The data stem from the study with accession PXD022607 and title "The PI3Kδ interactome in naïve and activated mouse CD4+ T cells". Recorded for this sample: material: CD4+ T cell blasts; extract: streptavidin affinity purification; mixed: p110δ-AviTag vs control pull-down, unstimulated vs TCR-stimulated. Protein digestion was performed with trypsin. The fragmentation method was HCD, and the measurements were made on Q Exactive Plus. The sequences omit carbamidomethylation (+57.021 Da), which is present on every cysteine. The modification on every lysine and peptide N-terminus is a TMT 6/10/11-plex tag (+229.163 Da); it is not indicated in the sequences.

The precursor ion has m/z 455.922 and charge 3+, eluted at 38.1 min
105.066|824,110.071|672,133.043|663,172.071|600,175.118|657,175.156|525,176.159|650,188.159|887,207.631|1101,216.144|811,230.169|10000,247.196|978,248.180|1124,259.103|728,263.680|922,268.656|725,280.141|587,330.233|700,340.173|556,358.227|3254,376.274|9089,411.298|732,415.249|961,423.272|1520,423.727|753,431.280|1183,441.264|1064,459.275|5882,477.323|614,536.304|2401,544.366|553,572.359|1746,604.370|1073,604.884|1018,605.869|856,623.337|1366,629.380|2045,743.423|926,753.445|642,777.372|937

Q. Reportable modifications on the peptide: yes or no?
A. No modifications to list.

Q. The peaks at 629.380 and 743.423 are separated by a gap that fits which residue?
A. With a residue mass of 114.043, asparagine (N) matches the gap of 114.043.

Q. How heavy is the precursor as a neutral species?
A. Mass (neutral) 1364.744 Da, computed as (m/z − 1.00728) × 3.

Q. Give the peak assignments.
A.
ion	m/z
cleaved tag	230.169
y1	376.274
b2	459.275
b1	358.227
y2	536.304
b4	629.380
b3	572.359
y3	623.337
a2	431.280
b2-H2O	441.264
y5-NH3	777.372
b5	743.423
GNS internal	259.103
y2^2+	268.656
a1	330.233
immonium C(cam)	133.043
GN internal	172.071
a3	544.366

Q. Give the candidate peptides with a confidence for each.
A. QTIGNSCK
Probability correct: 0.99

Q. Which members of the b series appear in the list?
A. b1, b2, b3, b4 and b5.

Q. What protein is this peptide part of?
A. Eukaryotic translation initiation factor 5 (Eif5, P59325), residues 116 to 123.

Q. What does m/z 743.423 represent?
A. The signal at m/z 743.423 corresponds to b5, namely the first 5 residues (QTIGN), charge 1+.

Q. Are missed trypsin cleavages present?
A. None.